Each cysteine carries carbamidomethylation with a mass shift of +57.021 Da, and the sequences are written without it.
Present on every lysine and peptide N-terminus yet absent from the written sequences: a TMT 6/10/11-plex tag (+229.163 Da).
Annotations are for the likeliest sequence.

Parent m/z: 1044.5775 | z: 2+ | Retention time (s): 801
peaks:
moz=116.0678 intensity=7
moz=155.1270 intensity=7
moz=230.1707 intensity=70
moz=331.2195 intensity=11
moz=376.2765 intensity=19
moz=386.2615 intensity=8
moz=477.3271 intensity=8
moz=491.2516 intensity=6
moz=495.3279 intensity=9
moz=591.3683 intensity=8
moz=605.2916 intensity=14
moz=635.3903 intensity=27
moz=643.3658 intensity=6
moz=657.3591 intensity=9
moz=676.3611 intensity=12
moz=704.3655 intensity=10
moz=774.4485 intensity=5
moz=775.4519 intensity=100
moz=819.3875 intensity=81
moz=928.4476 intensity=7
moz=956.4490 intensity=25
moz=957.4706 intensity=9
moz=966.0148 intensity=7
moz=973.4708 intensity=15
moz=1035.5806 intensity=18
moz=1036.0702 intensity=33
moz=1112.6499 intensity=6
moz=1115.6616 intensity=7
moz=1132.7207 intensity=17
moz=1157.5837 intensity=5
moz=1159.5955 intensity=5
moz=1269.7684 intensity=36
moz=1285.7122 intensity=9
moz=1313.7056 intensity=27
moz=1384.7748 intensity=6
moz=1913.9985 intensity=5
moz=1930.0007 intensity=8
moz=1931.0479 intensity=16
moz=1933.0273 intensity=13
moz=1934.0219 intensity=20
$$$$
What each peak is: 376.2765 y1+, 477.3271 y2+, 591.3683 y3+, 775.4519 y5+, 1132.7207 y6+, 1269.7684 y7+, 635.3903 y7++, 331.2195 b1+, 491.2516 b2+, 605.2916 b3+, 704.3655 b4+, 819.3875 b5+, 956.4490 b6+, 1313.7056 b7+, 657.3591 b7++, 928.4476 a6+, 1285.7122 a7+, 1035.5806 precursor-H2O++, 1036.0702 precursor-NH3++, 495.3279 int. HK, 230.1707 tag ion
First choice: TCNVDHKPSNTK
Confidence in the match: 99%
Elemental formula: C80[13C]12H153N22[15N]3O27S
Calculated monoisotopic mass: 2087.1402 Da
Mass error: +0.1 ppm
Share of listed intensity explained: 77%
Cleavages seen: 10 of 11
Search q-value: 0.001
Neutral mass: 2087.140 Da
Peptide ends: one end was not made by the enzyme

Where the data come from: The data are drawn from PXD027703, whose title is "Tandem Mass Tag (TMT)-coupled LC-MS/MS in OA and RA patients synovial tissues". Sample source (organism): Homo sapiens. Experimental condition: run type: fraction series; material: synovial tissue; mixed groups: rheumatoid arthritis pools and osteoarthritis pools; extract: high pH reversed-phase peptide fraction. Proteolysis: trypsin. Instrument: Q Exactive (fragmentation by HCD).